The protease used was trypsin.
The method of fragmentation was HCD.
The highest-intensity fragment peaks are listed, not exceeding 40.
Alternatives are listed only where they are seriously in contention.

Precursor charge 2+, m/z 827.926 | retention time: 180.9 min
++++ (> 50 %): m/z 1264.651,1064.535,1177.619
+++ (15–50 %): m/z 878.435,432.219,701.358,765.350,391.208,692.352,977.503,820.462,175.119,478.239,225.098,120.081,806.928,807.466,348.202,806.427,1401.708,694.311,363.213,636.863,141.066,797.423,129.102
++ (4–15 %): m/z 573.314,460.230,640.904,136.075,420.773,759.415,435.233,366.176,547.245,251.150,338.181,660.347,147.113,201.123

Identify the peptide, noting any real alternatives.
1. [+43.0058]-PLHSLSVLAFDQER [almost certain]

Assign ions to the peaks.
F immonium (120.081), b1 (141.066), y1 (175.119), internal-SL (201.123), internal-HS (225.098), internal-LH (251.150), internal-LHS (338.181), a3 (363.213), b3 (391.208), y3 (432.219), b4-H2O (460.230), b4 (478.239), y4 (547.245), b5-H2O (573.314), b6-H2O (660.347), y12-H2O(2+) (692.352), y5 (694.311), y12(2+) (701.358), b7-H2O (759.415), y6 (765.350), y7 (878.435), y8 (977.503), y9 (1064.535), y10 (1177.619), y11 (1264.651), y12 (1401.708)

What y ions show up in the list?
y1, y3, y4, y5, y6, y7, y8, y9, y10, y11 and y12.

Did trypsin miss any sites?
No site was missed.

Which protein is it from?
Coiled-coil and C2 domain-containing protein 1A (CC2D1A, Q6P1N0), residues 844 to 857.